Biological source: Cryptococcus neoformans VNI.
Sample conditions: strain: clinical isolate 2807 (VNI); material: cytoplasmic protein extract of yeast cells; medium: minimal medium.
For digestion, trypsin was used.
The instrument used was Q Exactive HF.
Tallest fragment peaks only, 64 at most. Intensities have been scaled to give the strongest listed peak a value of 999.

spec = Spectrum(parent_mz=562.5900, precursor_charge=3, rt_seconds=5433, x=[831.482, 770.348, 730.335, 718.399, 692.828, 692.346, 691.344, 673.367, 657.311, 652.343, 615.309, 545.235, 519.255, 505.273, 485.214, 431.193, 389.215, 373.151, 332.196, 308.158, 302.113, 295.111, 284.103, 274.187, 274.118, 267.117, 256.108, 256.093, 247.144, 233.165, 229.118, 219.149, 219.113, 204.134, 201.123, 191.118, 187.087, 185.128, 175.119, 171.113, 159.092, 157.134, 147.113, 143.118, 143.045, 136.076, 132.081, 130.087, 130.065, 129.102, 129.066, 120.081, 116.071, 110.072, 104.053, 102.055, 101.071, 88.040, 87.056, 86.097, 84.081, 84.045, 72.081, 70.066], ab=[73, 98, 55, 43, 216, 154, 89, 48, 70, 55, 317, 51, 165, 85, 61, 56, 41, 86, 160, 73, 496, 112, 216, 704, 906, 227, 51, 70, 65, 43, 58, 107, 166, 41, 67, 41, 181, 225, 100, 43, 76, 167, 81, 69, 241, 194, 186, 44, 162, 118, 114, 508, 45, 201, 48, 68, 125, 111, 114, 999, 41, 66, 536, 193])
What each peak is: 175.119: y1 +R; 274.187: y2 +V; 389.215: y3 +D; 615.309: y5 +PE; 308.158: y5 2+; 730.335: y6 +D; 519.255: y9 2+ +HGI; 657.311: y11 2+ +FE; 692.828: y12 2+ +A; 302.113: b2 +DW; 373.151: b3 +A; 284.103: b2-H2O; 88.040: a1; 274.118: a2; 143.118: internal GI-CO; 171.113: internal GI; 191.118: internal AF-CO; 201.123: internal ID-CO; 219.113: internal AF; 229.118: internal ID; 485.214: internal AFEH; 70.066: imm(P); 72.081: imm(V); 84.045: imm(E-H2O); 86.097: imm(L/I); 102.055: imm(E); 110.072: imm(H); 120.081: imm(F); 159.092: imm(W)
Possible sequences:
  DWAFEHGIDPEDVR (0.99)
Elemental formula: C75H104N20O25 | Calculated mass: 1684.7481 Da | Mass error: +0.0 ppm | Intensity explained: 64% | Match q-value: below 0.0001 | Species: Cryptococcus neoformans